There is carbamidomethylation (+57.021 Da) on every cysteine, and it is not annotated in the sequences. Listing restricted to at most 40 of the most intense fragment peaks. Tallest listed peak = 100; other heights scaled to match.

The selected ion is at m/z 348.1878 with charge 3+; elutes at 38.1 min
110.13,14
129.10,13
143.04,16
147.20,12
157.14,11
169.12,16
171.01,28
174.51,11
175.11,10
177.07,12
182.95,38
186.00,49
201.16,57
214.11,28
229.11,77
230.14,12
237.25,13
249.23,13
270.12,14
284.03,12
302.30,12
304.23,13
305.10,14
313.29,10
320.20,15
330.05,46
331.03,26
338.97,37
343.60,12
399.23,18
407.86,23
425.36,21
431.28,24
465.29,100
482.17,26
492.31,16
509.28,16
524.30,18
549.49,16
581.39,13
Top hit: LDQHGGFIR 99%
PTMs: none | Elemental formula: C46H71N15O13 | Theoretical neutral mass: 1041.5356 Da | Error: +5.7 ppm | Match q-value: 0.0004 | Protein: N-acetylmuramic acid 6-phosphate etherase (murQ, Q8XBJ2) | Observed mass: 1041.542 Da | Order taken from the database: Q3-H4, G6-I8
Assignments:
- y8^2, 465.29
- b2, 229.11
- a2, 201.16
- y7^2, 407.86
- y4, 492.31
- y5, 549.49
- immonium H, 110.13
- y1-H2O, 157.14
- y1, 175.11

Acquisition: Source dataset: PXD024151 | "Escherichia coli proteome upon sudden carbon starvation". Sample from Escherichia coli. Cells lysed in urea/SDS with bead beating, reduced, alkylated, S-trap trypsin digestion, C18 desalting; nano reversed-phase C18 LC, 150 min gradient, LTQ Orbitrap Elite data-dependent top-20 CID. Sample conditions: material: cells. Digested with trypsin. For these measurements the instrument was LTQ Orbitrap Elite and fragmentation was done by CID. Fragment masses are of low resolution, good to about 0.5 m/z.